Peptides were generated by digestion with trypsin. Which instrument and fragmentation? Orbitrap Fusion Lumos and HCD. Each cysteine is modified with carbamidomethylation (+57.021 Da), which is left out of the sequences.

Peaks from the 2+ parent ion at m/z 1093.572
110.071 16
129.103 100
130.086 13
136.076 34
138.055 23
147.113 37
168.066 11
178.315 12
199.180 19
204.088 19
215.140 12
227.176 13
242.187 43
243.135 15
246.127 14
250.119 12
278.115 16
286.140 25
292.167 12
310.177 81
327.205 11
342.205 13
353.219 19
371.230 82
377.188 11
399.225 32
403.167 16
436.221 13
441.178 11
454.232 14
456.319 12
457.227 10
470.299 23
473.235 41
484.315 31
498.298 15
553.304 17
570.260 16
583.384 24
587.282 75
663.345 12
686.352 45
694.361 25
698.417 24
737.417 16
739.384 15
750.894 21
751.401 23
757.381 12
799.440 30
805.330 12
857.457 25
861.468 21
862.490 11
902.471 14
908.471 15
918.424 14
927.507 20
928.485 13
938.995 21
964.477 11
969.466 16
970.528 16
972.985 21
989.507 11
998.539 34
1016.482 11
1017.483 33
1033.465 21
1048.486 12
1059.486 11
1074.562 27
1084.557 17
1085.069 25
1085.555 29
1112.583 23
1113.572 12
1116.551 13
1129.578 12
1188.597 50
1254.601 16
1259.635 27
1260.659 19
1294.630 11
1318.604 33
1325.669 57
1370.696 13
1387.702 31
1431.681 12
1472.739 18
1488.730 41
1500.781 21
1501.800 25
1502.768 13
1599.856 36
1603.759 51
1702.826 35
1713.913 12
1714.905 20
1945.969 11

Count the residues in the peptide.
The peptide is 17 residues long.

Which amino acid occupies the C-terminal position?
Lysine (K).

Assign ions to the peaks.
147.113 [y1] | 310.177 [y2] | 473.235 [y3] | 587.282 [y4] | 686.352 [y5] | 799.440 [y6] | 927.507 [y7] | 1074.562 [y8] | 1188.597 [y9] | 1325.669 [y10] | 663.345 [y10++] | 1488.730 [y11] | 1603.759 [y12] | 1702.826 [y13] | 908.471 [y14++] | 972.985 [y15++] | 242.187 [b2] | 371.230 [b3] | 484.315 [b4] | 583.384 [b5] | 698.417 [b6] | 861.468 [b7] | 998.539 [b8] | 1112.583 [b9] | 1259.635 [b10] | 1387.702 [b11] | 694.361 [b11++] | 1500.781 [b12] | 750.894 [b12++] | 1599.856 [b13] | 1713.913 [b14] | 857.457 [b14++] | 938.995 [b15++] | 129.103 [y1-H2O] | 130.086 [y1-NH3] | 292.167 [y2-H2O] | 570.260 [y4-NH3] | 964.477 [y15-NH3++] | 353.219 [b3-H2O] | 1370.696 [b11-NH3] | 456.319 [a4] | 1084.557 [precursor-H2O++] | 1085.069 [precursor-NH3++] | 215.140 [internal-EI-CO] | 243.135 [internal-EI] | 250.119 [internal-NY-CO] | 278.115 [internal-NY] | 327.205 [internal-LVN] | 342.205 [internal-EIV] | 441.178 [internal-NYY] | 470.299 [internal-KEIV] | 110.071 [H immonium] | 136.076 [Y immonium] | 751.401 [b12++ isotope] | 1714.905 [b14 isotope]

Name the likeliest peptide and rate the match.
LKEIVDYHNFQLVNYYK (very high)